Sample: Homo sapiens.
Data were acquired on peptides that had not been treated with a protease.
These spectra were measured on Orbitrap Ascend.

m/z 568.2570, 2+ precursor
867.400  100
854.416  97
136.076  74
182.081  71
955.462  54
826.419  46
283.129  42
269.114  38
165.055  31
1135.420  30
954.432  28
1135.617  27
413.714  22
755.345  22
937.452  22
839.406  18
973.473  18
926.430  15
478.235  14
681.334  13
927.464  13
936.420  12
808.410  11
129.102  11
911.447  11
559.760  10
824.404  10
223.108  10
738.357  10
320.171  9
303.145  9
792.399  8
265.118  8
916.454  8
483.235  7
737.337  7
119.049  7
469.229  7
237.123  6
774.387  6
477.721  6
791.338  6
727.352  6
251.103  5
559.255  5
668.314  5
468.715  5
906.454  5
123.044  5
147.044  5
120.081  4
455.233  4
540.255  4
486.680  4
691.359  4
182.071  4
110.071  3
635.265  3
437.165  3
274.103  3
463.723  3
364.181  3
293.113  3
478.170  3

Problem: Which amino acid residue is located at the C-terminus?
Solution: Y (tyrosine).

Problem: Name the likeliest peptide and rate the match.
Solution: YRYPTGESY [99%]

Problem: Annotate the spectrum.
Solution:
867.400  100 b7
854.416  97 none
136.076  74 imm Y
182.081  71 y1
955.462  54 none
826.419  46 none
283.129  42 none
269.114  38 y2
165.055  31 none
1135.420  30 none
954.432  28 b8
1135.617  27 none
413.714  22 none
755.345  22 none
937.452  22 none
839.406  18 a7
973.473  18 none
926.430  15 none
478.235  14 none
681.334  13 b5
927.464  13 none
936.420  12 b8-18
808.410  11 none
129.102  11 none
911.447  11 none
559.760  10 none
824.404  10 none
223.108  10 none
738.357  10 b6
320.171  9 b2
303.145  9 b2-17
792.399  8 none
265.118  8 none
916.454  8 none
483.235  7 b3
737.337  7 none
119.049  7 none
469.229  7 none
237.123  6 none
774.387  6 none
477.721  6 b8^2
791.338  6 none
727.352  6 none
251.103  5 y2-18
559.255  5 parent-18^2
668.314  5 none
468.715  5 b8-18^2
906.454  5 none
123.044  5 none
147.044  5 none
120.081  4 none
455.233  4 none
540.255  4 none
486.680  4 none
691.359  4 none
182.071  4 none
110.071  3 none
635.265  3 y6-18
437.165  3 y4-18
274.103  3 GES internal
463.723  3 none
364.181  3 none
293.113  3 none
478.170  3 none
Further peaks fit a co-eluting peptide: YGYRQSVTY (2+, m/z 568.77): y2 283.129, y4 469.229, b4 540.255, b5 668.314, b6 755.345, b7 854.416, y7 916.454, b8 955.462, y8 973.473